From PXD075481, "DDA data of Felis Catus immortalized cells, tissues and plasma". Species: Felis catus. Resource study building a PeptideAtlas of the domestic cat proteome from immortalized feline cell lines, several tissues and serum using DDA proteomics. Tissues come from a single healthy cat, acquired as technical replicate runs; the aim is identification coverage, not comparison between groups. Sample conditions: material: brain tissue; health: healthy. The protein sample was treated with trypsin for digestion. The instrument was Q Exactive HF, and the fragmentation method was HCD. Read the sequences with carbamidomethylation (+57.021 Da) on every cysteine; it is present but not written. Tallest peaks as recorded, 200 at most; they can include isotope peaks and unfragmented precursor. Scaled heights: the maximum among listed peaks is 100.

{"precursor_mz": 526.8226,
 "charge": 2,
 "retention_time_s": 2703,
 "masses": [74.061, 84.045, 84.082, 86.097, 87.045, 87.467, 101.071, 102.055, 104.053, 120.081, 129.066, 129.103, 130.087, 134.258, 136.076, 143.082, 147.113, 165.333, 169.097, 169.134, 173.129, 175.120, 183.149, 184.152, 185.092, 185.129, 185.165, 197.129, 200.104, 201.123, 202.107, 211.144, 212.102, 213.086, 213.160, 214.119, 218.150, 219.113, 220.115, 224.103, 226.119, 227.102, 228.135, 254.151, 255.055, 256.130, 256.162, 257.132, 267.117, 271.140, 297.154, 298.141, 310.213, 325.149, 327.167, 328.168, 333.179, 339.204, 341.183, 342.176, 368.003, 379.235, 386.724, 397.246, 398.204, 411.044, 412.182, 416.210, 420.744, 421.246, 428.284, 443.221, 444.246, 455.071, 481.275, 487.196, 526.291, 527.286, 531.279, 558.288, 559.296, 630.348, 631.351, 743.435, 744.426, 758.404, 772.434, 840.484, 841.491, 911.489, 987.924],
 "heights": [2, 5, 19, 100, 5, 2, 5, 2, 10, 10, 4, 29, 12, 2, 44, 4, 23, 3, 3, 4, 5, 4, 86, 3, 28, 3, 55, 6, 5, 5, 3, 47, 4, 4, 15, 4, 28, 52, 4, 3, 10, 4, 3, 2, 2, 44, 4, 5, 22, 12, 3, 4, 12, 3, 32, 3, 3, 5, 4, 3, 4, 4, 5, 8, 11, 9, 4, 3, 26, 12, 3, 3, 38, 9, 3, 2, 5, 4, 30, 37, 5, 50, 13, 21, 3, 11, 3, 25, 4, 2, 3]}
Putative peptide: VLPLVSPEAK
Chance of being right: 99%
Modified residues: none
Chemical formula: C49H85N11O14
Theoretical neutral mass: 1051.6277 Da
Precursor mass error: +2.8 ppm
Matched intensity: 45%
Bond coverage: 7 of 9
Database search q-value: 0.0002
From protein: F-actin monooxygenase (MICAL3, A0ABI7YSB1)
Protein positions: 1791-1800
Annotation:
84.045 immonium E-H2O
84.082 immonium K-NH3
86.097 immonium L/I
102.055 immonium E
129.103 y1-H2O
130.087 y1-NH3
147.113 y1
185.165 a2
201.123 y2-NH3
213.160 b2
218.150 y2
298.141 internal PEA
310.213 b3
397.246 internal PLVS
420.744 y8++
421.246 y8++ iso1
444.246 y4
531.279 y5
630.348 y6
631.351 y6 iso1
743.435 y7
840.484 y8
841.491 y8 iso1